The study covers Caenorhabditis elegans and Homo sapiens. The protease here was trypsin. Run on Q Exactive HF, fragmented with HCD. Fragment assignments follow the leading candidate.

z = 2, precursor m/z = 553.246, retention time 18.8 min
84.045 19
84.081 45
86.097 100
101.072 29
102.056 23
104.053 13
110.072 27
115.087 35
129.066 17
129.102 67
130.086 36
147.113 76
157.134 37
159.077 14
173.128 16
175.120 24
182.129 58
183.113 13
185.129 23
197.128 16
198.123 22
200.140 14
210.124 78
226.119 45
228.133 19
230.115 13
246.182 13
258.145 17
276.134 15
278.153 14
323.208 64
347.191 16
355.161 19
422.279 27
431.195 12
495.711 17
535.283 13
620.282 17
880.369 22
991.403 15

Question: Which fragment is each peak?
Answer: 147.113: y1 +K; 347.191: y3 +AE; 620.282: y6 +SAD; 880.369: y8 +EM; 226.119: b2 +PQ; 355.161: b3 +E; 129.102: y1-H2O; 130.086: y1-NH3; 258.145: y2-H2O; 991.403: y9-NH3; 495.711: y9-H2O²⁺; 198.123: a2; 84.045: immonium E-H2O; 84.081: immonium K-NH3; 101.072: immonium Q; 102.056: immonium E; 104.053: immonium M

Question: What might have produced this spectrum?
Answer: PQEMSADAEK, probability 99%